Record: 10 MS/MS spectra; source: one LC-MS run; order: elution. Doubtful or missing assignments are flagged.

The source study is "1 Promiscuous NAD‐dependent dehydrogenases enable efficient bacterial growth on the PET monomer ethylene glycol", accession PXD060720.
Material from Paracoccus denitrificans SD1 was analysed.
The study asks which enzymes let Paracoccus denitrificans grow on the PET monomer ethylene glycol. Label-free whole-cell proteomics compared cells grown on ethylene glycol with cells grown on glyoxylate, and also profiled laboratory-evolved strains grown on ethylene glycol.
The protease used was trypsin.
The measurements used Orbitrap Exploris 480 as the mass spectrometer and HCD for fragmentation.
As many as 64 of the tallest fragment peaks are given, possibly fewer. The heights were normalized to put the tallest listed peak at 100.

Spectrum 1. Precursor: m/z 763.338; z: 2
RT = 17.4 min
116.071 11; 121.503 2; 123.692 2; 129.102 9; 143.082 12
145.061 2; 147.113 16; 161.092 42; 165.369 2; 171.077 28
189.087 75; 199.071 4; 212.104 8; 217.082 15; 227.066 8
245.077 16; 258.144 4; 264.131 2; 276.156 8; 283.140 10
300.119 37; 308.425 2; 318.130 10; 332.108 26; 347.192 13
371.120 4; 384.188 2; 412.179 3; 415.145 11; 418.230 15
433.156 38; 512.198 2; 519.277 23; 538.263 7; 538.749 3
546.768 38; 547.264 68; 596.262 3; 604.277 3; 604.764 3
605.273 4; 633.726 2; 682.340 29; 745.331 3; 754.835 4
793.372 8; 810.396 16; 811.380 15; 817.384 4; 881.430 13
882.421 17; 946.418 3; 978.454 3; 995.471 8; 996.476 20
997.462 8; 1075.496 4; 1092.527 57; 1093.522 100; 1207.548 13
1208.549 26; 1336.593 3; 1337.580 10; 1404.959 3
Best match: TSEDPN[Deamidated]AQYTAAEK (0.95)
Share of listed intensity explained: 72% | Stretches of unproven order: T1-S2, P5-N6
Peak identities:
mz,ion
129.102,y1-H2O+
143.082,internal-AA
147.113,y1+
161.092,a2+
171.077,b2-H2O+
189.087,b2+
199.071,internal-SE-H2O
217.082,internal-SE
227.066,internal-ED-H2O
245.077,internal-ED
258.144,y2-H2O+
276.156,y2+
300.119,b3-H2O+
318.130,b3+
332.108,internal-SED
347.192,y3+
415.145,b4-H2O+
418.230,y4+
433.156,b4+
512.198,b5-H2O+
519.277,y5+
538.749,y10-NH3++
547.264,y10++
596.262,y11-NH3++
682.340,y6+
793.372,y7-NH3+
810.396,y7+
881.430,y8+
978.454,y9-H2O+
1075.496,y10-H2O+
1093.522,y10+
1208.549,y11+
1337.580,y12+

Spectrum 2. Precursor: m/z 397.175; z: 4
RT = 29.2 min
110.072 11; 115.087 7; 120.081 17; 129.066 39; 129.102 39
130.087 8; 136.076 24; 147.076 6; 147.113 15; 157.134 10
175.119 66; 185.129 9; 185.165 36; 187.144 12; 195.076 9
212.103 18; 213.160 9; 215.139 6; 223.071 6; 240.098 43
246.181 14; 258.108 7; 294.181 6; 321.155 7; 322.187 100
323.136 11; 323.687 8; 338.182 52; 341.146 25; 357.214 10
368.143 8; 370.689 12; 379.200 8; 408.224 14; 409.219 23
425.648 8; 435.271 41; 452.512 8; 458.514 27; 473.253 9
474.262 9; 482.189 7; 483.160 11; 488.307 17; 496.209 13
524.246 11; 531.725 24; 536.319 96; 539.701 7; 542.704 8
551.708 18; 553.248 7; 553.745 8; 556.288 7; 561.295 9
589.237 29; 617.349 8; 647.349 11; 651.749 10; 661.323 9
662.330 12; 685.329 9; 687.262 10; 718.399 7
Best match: VIAAEPEQADDAYR plus a calcium ion in place of two protons (+37.947 Da), site not determined (0.90)
From protein: beta-hydroxyaspartate dehydratase (bhcB, A1B8Z2)
Peak identities:
mz,ion
136.076,Y immonium
175.119,y1+
185.165,a2+
213.160,b2+
321.155,y2-NH3+
338.182,y2+
409.219,y3+
524.246,y4+
542.704,y9-H2O++
551.708,y9++
651.749,y11++
687.262,y12++

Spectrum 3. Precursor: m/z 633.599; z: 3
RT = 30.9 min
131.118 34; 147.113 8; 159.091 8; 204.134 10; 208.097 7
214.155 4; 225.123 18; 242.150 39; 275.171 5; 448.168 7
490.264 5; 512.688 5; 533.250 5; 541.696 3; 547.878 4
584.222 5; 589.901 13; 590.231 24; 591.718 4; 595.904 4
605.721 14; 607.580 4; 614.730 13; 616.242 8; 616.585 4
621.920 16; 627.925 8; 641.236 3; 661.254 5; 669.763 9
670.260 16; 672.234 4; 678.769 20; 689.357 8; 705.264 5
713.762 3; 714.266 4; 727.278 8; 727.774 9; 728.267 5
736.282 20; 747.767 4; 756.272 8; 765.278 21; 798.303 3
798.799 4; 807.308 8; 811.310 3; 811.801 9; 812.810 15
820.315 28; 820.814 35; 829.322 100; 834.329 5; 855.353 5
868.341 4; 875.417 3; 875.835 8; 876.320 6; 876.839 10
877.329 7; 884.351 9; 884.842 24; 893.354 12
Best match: LQWDQGEEGEAQTNAGK with a calcium ion in place of two protons (+37.947 Da) (unlocalised) (0.90)
From protein: Outer membrane porin (Pden_2763, A1B5Q3)
Peak identities:
mz,ion
147.113,y1+
159.091,W immonium
204.134,y2+
214.155,a2+
225.123,b2-NH3+
242.150,b2+
275.171,y3+
490.264,y5+
595.904,y16+++
627.925,precursor-NH3+++
669.763,y13-H2O++
670.260,y13-NH3++
678.769,y13++
689.357,y7+
727.278,y14-H2O++
727.774,y14-NH3++
736.282,y14++
820.315,y15-H2O++
820.814,y15-NH3++
829.322,y15++
875.417,y9+
884.351,y16-H2O++
884.842,y16-NH3++
893.354,y16++

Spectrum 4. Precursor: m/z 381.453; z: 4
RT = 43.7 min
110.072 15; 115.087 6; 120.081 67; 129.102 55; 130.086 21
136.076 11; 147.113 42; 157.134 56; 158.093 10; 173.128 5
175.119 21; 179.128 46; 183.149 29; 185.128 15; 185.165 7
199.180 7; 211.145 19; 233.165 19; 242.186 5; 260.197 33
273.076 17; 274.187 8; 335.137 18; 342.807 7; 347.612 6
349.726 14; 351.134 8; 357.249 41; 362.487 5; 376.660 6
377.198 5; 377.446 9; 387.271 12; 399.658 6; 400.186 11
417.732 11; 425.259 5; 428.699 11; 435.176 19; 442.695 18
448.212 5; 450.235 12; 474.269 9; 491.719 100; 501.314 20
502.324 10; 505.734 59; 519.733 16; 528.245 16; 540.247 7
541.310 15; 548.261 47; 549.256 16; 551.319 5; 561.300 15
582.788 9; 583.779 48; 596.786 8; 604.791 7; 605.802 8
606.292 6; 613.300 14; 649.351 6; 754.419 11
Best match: ALLAEAGYGPGKPLK, carrying a calcium ion in place of two protons (+37.947 Da) at an undetermined site (0.40); other (0.60)
Peak identities:
mz,ion
129.102,y1-H2O+
130.086,y1-NH3+
136.076,Y immonium
147.113,y1+
157.134,a2+
179.128,y3++
185.128,b2+
242.186,y2-H2O+
260.197,y2+
357.249,y3+
377.198,precursor-NH3++++
377.446,precursor-NH3++++ M+1
583.779,b12++
613.300,y12++

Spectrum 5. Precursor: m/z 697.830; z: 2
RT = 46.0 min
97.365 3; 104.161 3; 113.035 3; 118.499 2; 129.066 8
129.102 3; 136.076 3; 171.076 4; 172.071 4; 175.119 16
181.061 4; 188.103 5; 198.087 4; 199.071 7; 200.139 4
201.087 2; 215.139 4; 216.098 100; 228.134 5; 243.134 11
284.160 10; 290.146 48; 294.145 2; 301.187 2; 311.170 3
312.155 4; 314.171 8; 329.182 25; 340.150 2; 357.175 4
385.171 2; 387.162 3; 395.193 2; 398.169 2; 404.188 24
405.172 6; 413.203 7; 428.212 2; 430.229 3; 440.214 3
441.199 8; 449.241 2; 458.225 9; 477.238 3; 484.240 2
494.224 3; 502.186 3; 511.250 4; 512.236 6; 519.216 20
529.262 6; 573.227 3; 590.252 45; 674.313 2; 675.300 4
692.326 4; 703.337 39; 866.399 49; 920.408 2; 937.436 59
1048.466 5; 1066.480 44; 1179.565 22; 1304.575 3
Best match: TNLEAYIANN[Deamidated]DR (0.70); TNLEAYIAN[Deamidated]NDR (0.25)
From protein: Outer membrane porin (Pden_2763, A1B5Q3)
Peak identities for the first candidate:
mz,ion
136.076,Y immonium
175.119,y1+
188.103,a2+
198.087,b2-H2O+
199.071,b2-NH3+
200.139,internal-NL-CO
201.087,internal-EA
215.139,internal-LE-CO
216.098,b2+
228.134,internal-NL
243.134,internal-LE
290.146,y2+
301.187,a3+
311.170,b3-H2O+
312.155,b3-NH3+
314.171,internal-LEA
329.182,b3+
357.175,internal-NLE
387.162,y3-H2O+
405.172,y3+
428.212,internal-NLEA
430.229,a4+
440.214,b4-H2O+
441.199,b4-NH3+
458.225,b4+
477.238,internal-LEAY
502.186,y4-NH3+
511.250,b5-H2O+
512.236,b5-NH3+
519.216,y4+
529.262,b5+
573.227,y5-NH3+
590.252,y5+
674.313,b6-H2O+
675.300,b6-NH3+
692.326,b6+
703.337,y6+
866.399,y7+
920.408,y8-NH3+
937.436,y8+
1048.466,y9-H2O+
1066.480,y9+
1179.565,y10+

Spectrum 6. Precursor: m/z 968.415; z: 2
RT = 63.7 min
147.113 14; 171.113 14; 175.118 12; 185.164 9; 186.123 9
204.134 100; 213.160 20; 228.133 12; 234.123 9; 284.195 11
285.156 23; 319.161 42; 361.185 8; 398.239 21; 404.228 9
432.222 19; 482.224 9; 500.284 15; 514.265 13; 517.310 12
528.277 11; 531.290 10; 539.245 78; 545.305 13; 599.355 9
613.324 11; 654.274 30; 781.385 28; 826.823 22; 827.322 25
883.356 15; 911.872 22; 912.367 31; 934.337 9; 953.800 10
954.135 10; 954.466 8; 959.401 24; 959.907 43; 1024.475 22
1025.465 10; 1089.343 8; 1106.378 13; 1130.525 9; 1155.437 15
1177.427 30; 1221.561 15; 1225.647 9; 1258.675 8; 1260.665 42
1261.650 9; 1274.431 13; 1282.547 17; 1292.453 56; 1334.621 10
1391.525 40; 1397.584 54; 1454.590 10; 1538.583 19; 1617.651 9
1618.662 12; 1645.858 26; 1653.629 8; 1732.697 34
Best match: IGLNFVDAGDEEDGYDGK with a sodium ion in place of a proton (+21.982 Da); the site is not settled (0.90)
From protein: Outer membrane porin (Pden_2763, A1B5Q3)
Peak identities:
mz,ion
147.113,y1+
171.113,b2+
186.123,y2-H2O+
204.134,y2+
228.133,internal-LN
284.195,b3+
285.156,internal-GLN
319.161,y3+
361.185,internal-NFV
398.239,b4+
432.222,internal-GLNF
482.224,y4+
517.310,a5+
528.277,b5-NH3+
539.245,y5+
545.305,b5+
654.274,y6+
826.823,y15++
827.322,y15++ M+1
883.356,y16++
911.872,y17++
912.367,y8+
959.401,precursor-H2O++
959.907,precursor-NH3++
1024.475,b10+
1106.378,y10+
1177.427,y11+
1274.431,y12-H2O+
1282.547,b12+
1292.453,y12+
1391.525,y13+
1397.584,b13+
1454.590,b14+
1538.583,y14+
1617.651,b15+
1618.662,b15+ M+1
1732.697,b16+

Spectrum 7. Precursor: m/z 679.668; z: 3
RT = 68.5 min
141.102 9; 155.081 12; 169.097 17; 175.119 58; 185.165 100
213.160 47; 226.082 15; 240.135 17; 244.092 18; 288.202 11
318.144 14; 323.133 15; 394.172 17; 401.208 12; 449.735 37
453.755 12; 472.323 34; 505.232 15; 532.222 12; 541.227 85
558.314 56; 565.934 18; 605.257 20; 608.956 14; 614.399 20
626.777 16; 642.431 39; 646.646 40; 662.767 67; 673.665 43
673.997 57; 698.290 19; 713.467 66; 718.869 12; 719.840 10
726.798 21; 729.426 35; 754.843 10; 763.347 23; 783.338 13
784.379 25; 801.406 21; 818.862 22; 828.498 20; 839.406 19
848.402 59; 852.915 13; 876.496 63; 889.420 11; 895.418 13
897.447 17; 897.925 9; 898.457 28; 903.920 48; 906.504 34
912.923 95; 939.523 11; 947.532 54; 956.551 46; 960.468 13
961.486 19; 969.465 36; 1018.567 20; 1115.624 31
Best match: VLEGLSGANSDQDAGIAIIR plus a calcium ion in place of two protons (+37.947 Da), site not determined (0.90)
From protein: Chaperonin GroEL (groEL1, A1B877)
Peak identities:
mz,ion
175.119,y1+
185.165,a2+
213.160,b2+
244.092,internal-QD
288.202,y2+
472.323,y4+
565.934,y17+++
608.956,y18+++
642.431,y6+
646.646,y19+++
673.665,precursor-H2O+++
673.997,precursor-NH3+++
713.467,y7+
719.840,y14++
754.843,y15-NH3++
763.347,y15++
828.498,y8+
848.402,y17++
903.920,y18-H2O++
912.923,y18++
939.523,y9-NH3+
956.551,y9+
960.468,y19-H2O++
969.465,y19++

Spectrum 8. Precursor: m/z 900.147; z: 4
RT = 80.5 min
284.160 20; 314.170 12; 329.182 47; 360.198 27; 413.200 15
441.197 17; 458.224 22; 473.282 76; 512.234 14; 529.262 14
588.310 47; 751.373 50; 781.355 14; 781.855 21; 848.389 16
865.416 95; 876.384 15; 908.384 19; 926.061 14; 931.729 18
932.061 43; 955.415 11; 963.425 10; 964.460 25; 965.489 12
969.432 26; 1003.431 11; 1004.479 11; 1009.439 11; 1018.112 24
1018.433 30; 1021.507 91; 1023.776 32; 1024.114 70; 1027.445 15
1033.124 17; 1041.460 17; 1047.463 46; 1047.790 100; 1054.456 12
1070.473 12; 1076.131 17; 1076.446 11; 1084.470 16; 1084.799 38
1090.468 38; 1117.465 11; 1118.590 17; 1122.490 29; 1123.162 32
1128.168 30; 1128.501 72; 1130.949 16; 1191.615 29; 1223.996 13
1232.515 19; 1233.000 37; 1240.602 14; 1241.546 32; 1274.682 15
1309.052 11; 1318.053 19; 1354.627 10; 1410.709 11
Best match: TNLEAYIANNDRDSNETDNAFGIGVNYDLGGAR + a calcium ion in place of two protons (+37.947 Da) (site open) (0.40); other (0.60)
Peak identities:
mz,ion
314.170,internal-LEA
329.182,b3+
360.198,y4+
441.197,b4-NH3+
458.224,b4+
473.282,y5+
512.234,b5-NH3+
529.262,b5+
588.310,y6+
751.373,y7+
848.389,y8-NH3+
865.416,y8+
931.729,y26+++
932.061,y26+++ M+1
969.432,y27+++
1004.479,y10-NH3+
1021.507,y10+
1023.776,y28+++
1024.114,y28+++ M+1
1047.463,y29+++
1047.790,y29+++ M+1
1054.456,y20++
1090.468,y30+++
1128.168,y31+++
1128.501,y31+++ M+1
1191.615,y12+
1223.996,b22-NH3++
1232.515,b22++
1309.052,b24-NH3++

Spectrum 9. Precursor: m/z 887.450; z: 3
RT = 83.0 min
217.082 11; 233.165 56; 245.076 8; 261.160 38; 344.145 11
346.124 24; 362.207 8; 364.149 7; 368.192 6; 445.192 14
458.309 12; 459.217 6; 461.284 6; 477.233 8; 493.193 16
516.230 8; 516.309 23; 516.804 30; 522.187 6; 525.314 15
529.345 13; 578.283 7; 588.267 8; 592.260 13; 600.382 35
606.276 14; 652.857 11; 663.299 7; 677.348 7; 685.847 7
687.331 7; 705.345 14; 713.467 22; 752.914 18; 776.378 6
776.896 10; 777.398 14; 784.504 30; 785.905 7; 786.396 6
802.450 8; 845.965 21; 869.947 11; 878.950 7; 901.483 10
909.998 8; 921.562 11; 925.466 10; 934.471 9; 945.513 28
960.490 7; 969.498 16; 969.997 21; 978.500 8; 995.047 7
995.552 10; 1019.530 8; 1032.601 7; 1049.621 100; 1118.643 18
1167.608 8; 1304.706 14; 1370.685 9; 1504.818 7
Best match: IFTDEVAQSVSIGEC[+31.9898]QHAIAAGLIR (0.40); other (0.60)
Peak identities:
mz,ion
217.082,internal-TD
233.165,a2+
245.076,internal-DE
261.160,b2+
344.145,internal-DEV
346.124,internal-TDE
362.207,b3+
364.149,internal-FTD
445.192,internal-TDEV
458.309,y4+
461.284,y9++
477.233,b4+
493.193,internal-FTDE
516.804,y10-NH3++
525.314,y10++
529.345,y5+
578.283,a5+
588.267,b5-H2O+
600.382,y6+
606.276,b5+
677.348,a6+
685.847,y13++
687.331,b6-H2O+
705.345,b6+
713.467,y7+
776.378,b7+
776.896,y15-H2O++
777.398,y15-H2O++ M+1
784.504,y8+
785.905,y15++
869.947,y17-H2O++
878.950,y17++
921.562,y9+
934.471,y18-NH3++
969.498,y19-H2O++
969.997,y19-NH3++
978.500,y19++
1019.530,y20-NH3++
1032.601,y10-NH3+
1049.621,y10+
1370.685,y13+

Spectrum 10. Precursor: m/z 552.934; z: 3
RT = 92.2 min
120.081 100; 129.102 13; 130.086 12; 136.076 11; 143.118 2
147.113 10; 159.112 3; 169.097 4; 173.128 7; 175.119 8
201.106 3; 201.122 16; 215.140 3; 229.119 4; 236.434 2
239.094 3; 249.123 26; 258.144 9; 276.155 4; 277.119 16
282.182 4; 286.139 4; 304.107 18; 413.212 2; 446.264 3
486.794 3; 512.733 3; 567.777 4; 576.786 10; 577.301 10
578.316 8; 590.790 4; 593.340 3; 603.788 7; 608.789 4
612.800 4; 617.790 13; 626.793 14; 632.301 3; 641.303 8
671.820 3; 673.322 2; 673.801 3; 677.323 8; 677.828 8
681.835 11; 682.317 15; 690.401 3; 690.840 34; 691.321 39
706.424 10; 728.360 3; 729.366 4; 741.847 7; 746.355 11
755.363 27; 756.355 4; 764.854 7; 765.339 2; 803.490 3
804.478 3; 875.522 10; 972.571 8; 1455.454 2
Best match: FEVELIAPIAMEEK, carrying a calcium ion in place of two protons (+37.947 Da) at an undetermined site (0.25); other (0.75)
Peak identities:
mz,ion
120.081,F immonium
129.102,y1-H2O+
130.086,y1-NH3+
147.113,y1+
169.097,internal-AP
201.122,internal-EV-CO
229.119,internal-EV
249.123,a2+
258.144,y2-H2O+
276.155,y2+
277.119,b2+
282.182,internal-IAP
632.301,y11-H2O++
641.303,y11++
681.835,y12-H2O++
690.840,y12++
746.355,y13-H2O++
755.363,y13++